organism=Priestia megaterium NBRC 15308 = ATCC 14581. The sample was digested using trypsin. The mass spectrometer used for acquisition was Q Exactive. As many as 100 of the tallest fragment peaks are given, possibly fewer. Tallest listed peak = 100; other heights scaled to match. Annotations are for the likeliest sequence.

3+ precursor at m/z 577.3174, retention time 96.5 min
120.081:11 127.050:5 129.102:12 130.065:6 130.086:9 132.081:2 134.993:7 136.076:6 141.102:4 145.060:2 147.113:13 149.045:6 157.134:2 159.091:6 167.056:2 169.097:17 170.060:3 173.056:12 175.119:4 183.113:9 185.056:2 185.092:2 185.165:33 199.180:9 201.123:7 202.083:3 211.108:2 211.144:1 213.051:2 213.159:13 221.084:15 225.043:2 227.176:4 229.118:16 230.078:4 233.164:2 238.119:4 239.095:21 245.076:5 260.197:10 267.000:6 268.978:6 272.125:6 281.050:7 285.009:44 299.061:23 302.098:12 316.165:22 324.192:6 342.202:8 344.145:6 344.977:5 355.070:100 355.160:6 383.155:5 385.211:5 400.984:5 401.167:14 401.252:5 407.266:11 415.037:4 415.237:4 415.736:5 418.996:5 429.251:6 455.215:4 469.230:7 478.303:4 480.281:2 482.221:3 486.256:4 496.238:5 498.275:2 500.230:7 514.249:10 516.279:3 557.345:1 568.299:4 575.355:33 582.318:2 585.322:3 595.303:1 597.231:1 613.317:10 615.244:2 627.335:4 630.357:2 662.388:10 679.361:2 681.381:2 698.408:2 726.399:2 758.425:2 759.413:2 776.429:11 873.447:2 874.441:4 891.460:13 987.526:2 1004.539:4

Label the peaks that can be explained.
* 147.113 = y1
* 260.197 = y2
* 407.266 = y3
* 478.303 = y4
* 575.355 = y5
* 662.388 = y6
* 776.429 = y7
* 891.460 = y8
* 1004.539 = y9
* 213.159 = b2
* 385.211 = b4
* 514.249 = b5
* 613.317 = b6
* 726.399 = b7
* 129.102 = y1-H2O
* 130.086 = y1-NH3
* 758.425 = y7-H2O
* 873.447 = y8-H2O
* 496.238 = b5-H2O
* 595.303 = b6-H2O
* 185.165 = a2
* 486.256 = a5
* 585.322 = a6
* 698.408 = a7
* 272.125 = int. VGD
* 302.098 = int. GDE
* 316.165 = int. PAF
* 324.192 = int. EVL-H2O
* 342.202 = int. EVL
* 344.145 = int. DEV
* 401.167 = int. VGDE
* 429.251 = int. PAFL
* 120.081 = imm(F)

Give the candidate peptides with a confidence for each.
#1 IVGDEVLLDNSPAFLK, probability 99%

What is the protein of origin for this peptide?
Protein IolS (iolS, A0A0B6AM42), residues 91 to 106.

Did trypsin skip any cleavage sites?
No.

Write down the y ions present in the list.
y1, y2, y3, y4, y5, y6, y7, y8 and y9.

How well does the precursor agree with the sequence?
A theoretical m/z of 577.3172 puts the error at +0.3 ppm.